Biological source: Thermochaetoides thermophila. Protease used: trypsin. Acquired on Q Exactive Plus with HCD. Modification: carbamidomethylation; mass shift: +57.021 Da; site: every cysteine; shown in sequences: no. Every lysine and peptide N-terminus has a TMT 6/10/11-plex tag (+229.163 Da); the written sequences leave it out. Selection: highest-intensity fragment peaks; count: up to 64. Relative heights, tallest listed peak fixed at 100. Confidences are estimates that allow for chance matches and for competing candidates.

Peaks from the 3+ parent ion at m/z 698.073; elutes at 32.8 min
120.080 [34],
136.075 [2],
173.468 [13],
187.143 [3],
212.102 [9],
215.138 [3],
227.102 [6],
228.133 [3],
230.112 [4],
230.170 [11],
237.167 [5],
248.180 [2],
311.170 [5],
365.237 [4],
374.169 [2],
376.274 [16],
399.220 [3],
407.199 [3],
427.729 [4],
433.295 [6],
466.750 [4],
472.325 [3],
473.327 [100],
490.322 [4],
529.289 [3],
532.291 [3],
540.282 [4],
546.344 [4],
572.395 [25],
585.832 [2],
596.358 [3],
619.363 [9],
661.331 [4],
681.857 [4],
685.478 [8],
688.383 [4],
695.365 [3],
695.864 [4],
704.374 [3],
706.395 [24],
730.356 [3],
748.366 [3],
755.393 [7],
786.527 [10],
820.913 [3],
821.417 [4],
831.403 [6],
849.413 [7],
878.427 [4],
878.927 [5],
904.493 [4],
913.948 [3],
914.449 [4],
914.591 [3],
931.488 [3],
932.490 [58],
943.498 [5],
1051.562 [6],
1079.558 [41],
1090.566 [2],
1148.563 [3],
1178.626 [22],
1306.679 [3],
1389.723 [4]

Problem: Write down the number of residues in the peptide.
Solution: Residue count: 14.

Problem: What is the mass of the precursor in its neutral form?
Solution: Result 2091.197 Da; calc: (m/z − 1.00728) × 3.

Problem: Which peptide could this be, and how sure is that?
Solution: FLESPEFVQTIVPK (99%)

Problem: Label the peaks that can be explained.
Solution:
imm. F: 120.080
TI-CO internal: 187.143
QT-H2O internal: 212.102
TI internal: 215.138
PE internal: 227.102
VQ internal: 228.133
QT internal: 230.112
whole tag: 230.170
y2++: 237.167
PEF internal: 374.169
y1: 376.274
y2: 473.327
b2: 490.322
y3: 572.395
b3: 619.363
y4: 685.478
b4-H2O: 688.383
b4: 706.395
y5: 786.527
a6: 904.493
y6: 914.591
b6: 932.490
a7: 1051.562
b7: 1079.558
b8: 1178.626
b9: 1306.679
b10-H2O: 1389.723

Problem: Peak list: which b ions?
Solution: b2, b3, b4, b6, b7, b8 and b9.

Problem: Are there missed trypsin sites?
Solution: None present.